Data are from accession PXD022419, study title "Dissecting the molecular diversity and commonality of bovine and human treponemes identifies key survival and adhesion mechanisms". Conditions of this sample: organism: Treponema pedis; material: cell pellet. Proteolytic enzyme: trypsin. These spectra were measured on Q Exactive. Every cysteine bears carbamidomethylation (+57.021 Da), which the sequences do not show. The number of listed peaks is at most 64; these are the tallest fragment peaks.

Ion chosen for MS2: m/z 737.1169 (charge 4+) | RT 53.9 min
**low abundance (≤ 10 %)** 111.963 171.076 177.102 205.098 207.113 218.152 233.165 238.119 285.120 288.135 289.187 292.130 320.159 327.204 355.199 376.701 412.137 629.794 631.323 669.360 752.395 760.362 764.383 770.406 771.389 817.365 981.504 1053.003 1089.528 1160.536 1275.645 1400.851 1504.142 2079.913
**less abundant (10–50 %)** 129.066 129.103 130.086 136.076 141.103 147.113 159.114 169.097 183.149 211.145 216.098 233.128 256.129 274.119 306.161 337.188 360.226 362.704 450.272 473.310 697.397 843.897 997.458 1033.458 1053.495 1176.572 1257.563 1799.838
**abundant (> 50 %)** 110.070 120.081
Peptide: IPASVSNTAGTFICNHVCYGVSHIAAAK
ID confidence: 0.99
Modifications: only the fixed ones
Precursor mass error: +2.1 ppm
Assignments:
m/z 147.11: y1
m/z 218.15: y2
m/z 289.19: y3
m/z 360.23: y4
m/z 473.31: y5
m/z 697.40: y7
m/z 1176.57: y11
m/z 1275.65: y12
m/z 843.90: y15++
m/z 1053.00: y19++
m/z 211.15: b2
m/z 669.36: b7
m/z 770.41: b8
m/z 129.10: y1-H2O
m/z 130.09: y1-NH3
m/z 450.27: b5-H2O
m/z 752.40: b8-H2O
m/z 981.50: b11-H2O
m/z 183.15: a2
m/z 129.07: int AG
m/z 141.10: int PA-CO
m/z 169.10: int PA
m/z 216.10: int NT
m/z 238.12: int PAS-H2O
m/z 256.13: int PAS
m/z 320.16: int YGV
m/z 327.20: int IAAA
m/z 355.20: int PASV
m/z 110.07: imm(H)
m/z 120.08: imm(F)
m/z 136.08: imm(Y)
Probably co-isolated: GFSFSADEPLDMR, charge 2, m/z 736.33; its peaks: b2 205.10, b3 292.13, y2 306.16, y5 631.32, y6 760.36, y9 1033.46